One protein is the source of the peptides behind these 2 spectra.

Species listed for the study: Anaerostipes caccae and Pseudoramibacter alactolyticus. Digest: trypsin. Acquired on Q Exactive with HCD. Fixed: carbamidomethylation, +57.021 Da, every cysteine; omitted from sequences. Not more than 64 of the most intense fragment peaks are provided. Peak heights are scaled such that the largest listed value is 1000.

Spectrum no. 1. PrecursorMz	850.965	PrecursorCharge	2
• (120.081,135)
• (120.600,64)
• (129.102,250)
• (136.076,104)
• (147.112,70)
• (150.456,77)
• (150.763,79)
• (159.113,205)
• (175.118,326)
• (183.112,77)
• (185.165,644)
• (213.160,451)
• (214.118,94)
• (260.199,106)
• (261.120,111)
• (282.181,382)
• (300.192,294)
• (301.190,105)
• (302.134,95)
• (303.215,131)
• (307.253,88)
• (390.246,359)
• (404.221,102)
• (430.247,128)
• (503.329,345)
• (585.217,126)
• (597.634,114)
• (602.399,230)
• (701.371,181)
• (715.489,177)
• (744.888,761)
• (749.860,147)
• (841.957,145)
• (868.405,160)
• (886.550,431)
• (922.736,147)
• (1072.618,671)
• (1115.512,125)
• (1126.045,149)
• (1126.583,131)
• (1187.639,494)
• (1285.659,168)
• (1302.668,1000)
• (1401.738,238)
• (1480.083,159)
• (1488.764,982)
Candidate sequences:
1) VISVDDGEGNIVLSKR [99%]
Assigned peaks:
1302.668: y12
1488.764: y14
744.888: y14^2
1072.618: y10
185.165: a2
1187.639: y11
213.160: b2
886.550: y8
282.181: b3-18
390.246: y3
503.329: y4
175.118: y1
300.192: b3
1401.738: y13
602.399: y5
701.371: y13^2
715.489: y6
841.957: p-18^2
303.215: y2
302.134: internal-SVD

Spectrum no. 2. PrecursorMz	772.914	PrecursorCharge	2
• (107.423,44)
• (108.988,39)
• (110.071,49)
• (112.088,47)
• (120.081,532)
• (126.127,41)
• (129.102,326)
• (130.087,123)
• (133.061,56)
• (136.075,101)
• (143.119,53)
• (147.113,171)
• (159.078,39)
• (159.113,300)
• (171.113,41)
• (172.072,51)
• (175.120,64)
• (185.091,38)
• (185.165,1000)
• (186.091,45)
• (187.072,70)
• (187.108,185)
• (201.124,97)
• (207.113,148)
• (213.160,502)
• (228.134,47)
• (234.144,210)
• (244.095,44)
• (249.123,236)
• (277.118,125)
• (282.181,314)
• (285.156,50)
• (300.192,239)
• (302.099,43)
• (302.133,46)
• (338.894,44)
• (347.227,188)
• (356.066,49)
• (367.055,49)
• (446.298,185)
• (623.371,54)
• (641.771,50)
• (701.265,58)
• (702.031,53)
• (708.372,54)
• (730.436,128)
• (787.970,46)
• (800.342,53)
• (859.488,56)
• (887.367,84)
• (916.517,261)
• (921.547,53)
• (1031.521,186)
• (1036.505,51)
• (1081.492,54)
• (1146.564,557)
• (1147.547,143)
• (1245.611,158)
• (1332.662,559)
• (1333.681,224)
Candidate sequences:
1) VISVDDGEGNIVLSK [99%]
Assigned peaks:
185.165: a2
1332.662: y13
1146.564: y11
213.160: b2
129.102: y1-18
282.181: b3-18
159.113: internal-SV-28
916.517: y9
300.192: b3
234.144: y2
347.227: y3
1031.521: y10
187.108: internal-SV
446.298: y4
147.113: y1
1245.611: y12
730.436: y7
130.087: y1-17
201.124: internal-IS
187.072: internal-GE
859.488: y8
172.072: internal-GN
285.156: internal-GNI
228.134: internal-NI
302.133: internal-SVD
244.095: internal-GEG
302.099: internal-DGE

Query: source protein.
S1 RNA binding domain protein (ANACAC_00921, B0MBX8, Anaerostipes caccae).

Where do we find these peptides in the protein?
VISVDDGEGNIVLSK (86-100), VISVDDGEGNIVLSKR (86-101).

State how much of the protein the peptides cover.
Sequence coverage: 16/309 residues, 5%.